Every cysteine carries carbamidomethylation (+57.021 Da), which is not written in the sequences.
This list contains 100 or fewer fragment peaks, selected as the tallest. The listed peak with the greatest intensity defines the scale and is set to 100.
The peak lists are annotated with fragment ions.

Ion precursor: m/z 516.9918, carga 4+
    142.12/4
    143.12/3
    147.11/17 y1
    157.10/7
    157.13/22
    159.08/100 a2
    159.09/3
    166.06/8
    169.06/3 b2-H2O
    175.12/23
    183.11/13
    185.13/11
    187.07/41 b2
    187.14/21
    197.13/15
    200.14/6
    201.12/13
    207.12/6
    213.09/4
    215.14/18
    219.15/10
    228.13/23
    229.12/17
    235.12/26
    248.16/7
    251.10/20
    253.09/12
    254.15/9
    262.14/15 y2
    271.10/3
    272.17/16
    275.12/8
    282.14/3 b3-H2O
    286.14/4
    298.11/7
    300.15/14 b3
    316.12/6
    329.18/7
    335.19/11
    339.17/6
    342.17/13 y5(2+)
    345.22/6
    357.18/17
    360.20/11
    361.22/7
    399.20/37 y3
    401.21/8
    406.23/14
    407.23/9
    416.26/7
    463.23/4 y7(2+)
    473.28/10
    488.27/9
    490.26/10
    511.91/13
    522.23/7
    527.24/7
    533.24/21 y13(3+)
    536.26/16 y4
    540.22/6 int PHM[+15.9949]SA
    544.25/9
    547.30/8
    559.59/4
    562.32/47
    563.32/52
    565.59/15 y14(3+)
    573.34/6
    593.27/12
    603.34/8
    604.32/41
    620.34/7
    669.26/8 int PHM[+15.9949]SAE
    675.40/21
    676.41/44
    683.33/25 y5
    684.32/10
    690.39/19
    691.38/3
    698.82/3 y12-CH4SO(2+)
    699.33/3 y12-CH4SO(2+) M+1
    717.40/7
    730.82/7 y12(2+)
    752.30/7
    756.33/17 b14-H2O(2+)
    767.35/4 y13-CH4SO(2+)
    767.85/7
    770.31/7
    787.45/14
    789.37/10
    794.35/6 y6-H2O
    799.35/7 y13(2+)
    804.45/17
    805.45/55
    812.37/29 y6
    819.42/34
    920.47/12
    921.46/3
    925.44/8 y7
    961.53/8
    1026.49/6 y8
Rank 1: DALAPHM[+15.9949]SAETLEFHHDK
Assignment confidence: 0.99
Next best: -
Modifications: oxidation on M7
Calculated monoisotopic mass: 2063.9371 Da
Error: +0.5 ppm
Intensity explained: 31%
Backbone bonds with an ion: 13 of 17
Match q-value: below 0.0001
Taxon: Myxococcus xanthus
Neutral mass: 2063.938 Da
Order not shown by the fragments: D1-A2, M7-E10

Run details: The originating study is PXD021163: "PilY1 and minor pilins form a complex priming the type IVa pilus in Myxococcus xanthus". Sample origin: Myxococcus xanthus DK 1622. Sample details: strain: DK1622 derivative. Protease for the digest: trypsin. Acquired on Q Exactive.